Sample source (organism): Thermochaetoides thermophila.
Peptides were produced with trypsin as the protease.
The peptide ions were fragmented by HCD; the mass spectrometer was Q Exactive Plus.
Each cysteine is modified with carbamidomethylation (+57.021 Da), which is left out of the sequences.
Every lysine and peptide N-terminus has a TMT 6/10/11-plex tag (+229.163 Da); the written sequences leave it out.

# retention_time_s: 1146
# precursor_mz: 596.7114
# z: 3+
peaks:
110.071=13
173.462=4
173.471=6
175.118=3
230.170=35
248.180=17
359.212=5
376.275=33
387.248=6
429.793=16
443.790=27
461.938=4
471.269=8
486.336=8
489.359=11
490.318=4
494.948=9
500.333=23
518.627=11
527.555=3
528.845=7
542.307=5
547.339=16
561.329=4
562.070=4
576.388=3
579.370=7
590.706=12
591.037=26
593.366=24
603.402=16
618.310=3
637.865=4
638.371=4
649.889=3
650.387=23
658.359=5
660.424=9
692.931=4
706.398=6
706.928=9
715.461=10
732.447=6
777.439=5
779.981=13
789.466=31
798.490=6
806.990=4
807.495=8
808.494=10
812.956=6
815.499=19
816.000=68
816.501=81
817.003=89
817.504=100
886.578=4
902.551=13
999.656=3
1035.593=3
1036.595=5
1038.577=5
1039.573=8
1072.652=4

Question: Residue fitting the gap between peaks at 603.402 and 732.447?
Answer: Peak-to-peak difference 129.045; matches glutamate (E), residue mass 129.043.

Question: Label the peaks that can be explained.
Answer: 376.275 is y1 +K, 489.359 is y2 +I, 603.402 is y3 +N, 732.447 is y4 +E, 789.466 is y5 +G, 902.551 is y6 +L, 1072.652 is y8 +GL, 715.461 is y9++ +K, 359.212 is b1 +E, 387.248 is b3++ +KG, 886.578 is b4 +L, 443.790 is b4++, 999.656 is b5 +L, 500.333 is b5++, 528.845 is b6++ +G, 593.366 is b7++ +E, 650.387 is b8++ +N, 706.928 is b9++ +I, 590.706 is precursor-H2O+++, 591.037 is precursor-NH3+++, 230.170 is tag ion

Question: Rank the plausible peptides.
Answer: EKGLLGENIK [confident]

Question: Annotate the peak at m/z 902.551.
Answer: At m/z 902.551 the ion is y6, which denotes the last 6 residues (LGENIK), charge 1+.

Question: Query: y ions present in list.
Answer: y1, y2, y3, y4, y5, y6, y8 and y9.

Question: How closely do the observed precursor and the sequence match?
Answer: Calculated m/z: 596.7114; error: -0.1 ppm.

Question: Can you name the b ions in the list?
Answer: b1, b3, b4, b5, b6, b7, b8 and b9.